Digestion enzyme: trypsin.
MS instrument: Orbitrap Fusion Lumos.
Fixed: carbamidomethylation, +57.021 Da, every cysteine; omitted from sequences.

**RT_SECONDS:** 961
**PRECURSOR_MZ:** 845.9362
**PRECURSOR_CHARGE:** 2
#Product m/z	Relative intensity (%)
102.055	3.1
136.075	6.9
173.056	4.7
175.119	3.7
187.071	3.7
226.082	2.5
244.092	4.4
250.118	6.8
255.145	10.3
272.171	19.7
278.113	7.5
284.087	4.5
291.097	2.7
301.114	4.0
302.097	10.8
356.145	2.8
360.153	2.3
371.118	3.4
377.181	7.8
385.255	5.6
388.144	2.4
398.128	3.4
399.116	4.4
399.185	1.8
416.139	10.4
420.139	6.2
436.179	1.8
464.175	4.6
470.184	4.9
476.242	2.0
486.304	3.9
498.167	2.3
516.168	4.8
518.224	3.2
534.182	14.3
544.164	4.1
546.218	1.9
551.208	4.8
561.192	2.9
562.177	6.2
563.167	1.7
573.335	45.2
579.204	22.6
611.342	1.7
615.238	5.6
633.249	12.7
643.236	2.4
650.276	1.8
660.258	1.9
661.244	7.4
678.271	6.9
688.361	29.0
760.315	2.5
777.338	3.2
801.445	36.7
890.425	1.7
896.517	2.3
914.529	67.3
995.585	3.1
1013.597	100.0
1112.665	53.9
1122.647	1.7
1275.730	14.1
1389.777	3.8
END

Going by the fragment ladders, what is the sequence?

The precursor appears at m/z 845.9362 with charge 2+; its neutral mass is 1689.858 Da.

Stepping through the y ions from the C-terminus, beginning from water plus a proton (19.018):
y1 175.119: +156.101 = R
y2 272.171: +97.052 = P
y3 385.255: +113.084 = L/I
y4 486.304: +101.049 = T
y5 573.335: +87.031 = S
y6 688.361: +115.026 = D
y7 801.445: +113.084 = L/I
y8 914.529: +113.084 = L/I
y9 1013.597: +99.068 = V
y10 1112.665: +99.068 = V
y11 1275.730: +163.065 = Y
y12 1389.777: +114.047 = N
What is left from the last y ion to MH+: 301.09 = a gap consistent with D + W

b ions, from the N-terminus, starting at a proton (1.007):
b2 173.056: +172.049 = a gap consistent with D + G
b3 302.097: +129.041 = E
b4 416.139: +114.042 = N
b5 579.204: +163.065 = Y
b6 678.271: +99.067 = V
b7 777.338: +99.067 = V
b8 890.425: +113.087 = L/I

The steps fix <172.049>ENYVVLLDSTLPR, where a mass stands for residues that they leave open. L = Leu or Ile.

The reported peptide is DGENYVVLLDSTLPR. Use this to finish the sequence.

172.049: DG, 172.048 by calculation
Whole peptide: calculated 1689.857 Da, measured 1689.858.

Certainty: secure
Labelled peaks:
immonium E 102.055
immonium Y 136.075
b2 173.056
y1 175.119
GE internal 187.071
EN-H2O internal 226.082
EN internal 244.092
NY-CO internal 250.118
y2-NH3 255.145
y2 272.171
NY internal 278.113
b3-H2O 284.087
GEN internal 301.114
b3 302.097
NYV internal 377.181
y3 385.255
a4 388.144
b4-H2O 398.128
b4-NH3 399.116
b4 416.139
GENY internal 464.175
y4 486.304
a5 551.208
b5-H2O 561.192
b5-NH3 562.177
y5 573.335
b5 579.204
a6 650.276
b6-H2O 660.258
b6-NH3 661.244
b6 678.271
y6 688.361
b7-NH3 760.315
b7 777.338
y7 801.445
b8 890.425
y8-H2O 896.517
y8 914.529
y9-H2O 995.585
y9 1013.597
y10 1112.665
y11 1275.730
y12 1389.777